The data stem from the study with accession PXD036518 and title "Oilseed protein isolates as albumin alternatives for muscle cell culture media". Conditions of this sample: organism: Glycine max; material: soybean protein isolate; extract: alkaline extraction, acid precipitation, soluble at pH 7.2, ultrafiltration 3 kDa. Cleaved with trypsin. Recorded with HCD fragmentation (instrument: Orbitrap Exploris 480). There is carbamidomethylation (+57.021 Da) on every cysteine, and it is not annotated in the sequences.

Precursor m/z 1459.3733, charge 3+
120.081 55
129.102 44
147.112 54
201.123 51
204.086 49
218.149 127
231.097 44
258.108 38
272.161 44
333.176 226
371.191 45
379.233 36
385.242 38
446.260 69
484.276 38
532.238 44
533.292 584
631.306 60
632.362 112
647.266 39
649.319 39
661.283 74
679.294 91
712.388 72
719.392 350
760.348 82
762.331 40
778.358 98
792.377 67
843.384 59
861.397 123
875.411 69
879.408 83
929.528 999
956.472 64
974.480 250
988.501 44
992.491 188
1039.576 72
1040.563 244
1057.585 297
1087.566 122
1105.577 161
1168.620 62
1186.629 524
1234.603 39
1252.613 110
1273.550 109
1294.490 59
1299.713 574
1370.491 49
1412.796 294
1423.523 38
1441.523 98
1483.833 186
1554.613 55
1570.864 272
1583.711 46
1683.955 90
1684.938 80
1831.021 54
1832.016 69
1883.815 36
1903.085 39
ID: VTIDGYETLIM[+15.9949]SDESTESETEQAFLSAILEQPISVSIDAK (confidence 99%)
Mods: oxidation on M11; Elemental formula: C189H303N43O73S; Calculated monoisotopic mass: 4375.1040 Da; Mass error: -1.4 ppm; Matched intensity: 84%; Bond coverage: 24 of 39; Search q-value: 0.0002; Precursor neutral mass: 4375.098 Da; Residues whose order the peaks leave open: V1-T2, I3-Y6, S12-E14, S15-A23, P32-I33
What each peak is: y1 at 147.112, y2 at 218.149, y3 at 333.176, y4 at 446.260, y5 at 533.292, y6 at 632.362, y7 at 719.392, y9 at 929.528, y10 at 1057.585, y11 at 1186.629, y12 at 1299.713, y13 at 1412.796, y14 at 1483.833, y15 at 1570.864, y16 at 1683.955, y17 at 1831.021, b2 at 201.123, b6 at 649.319, b7 at 778.358, b8 at 879.408, b9 at 992.491, b10 at 1105.577, b11 at 1252.613, b14 at 1583.711, y1-H2O at 129.102, y10-H2O at 1039.576, y10-NH3 at 1040.563, y11-H2O at 1168.620, b6-H2O at 631.306, b7-H2O at 760.348, b8-H2O at 861.397, b9-H2O at 974.480, b10-H2O at 1087.566, b11-H2O at 1234.603, int ET at 231.097, int EQ at 258.108, int LSA at 272.161, int LEQ at 371.191, int LSAI at 385.242, int ILEQ at 484.276, F immonium at 120.081, y17 M+1 at 1832.016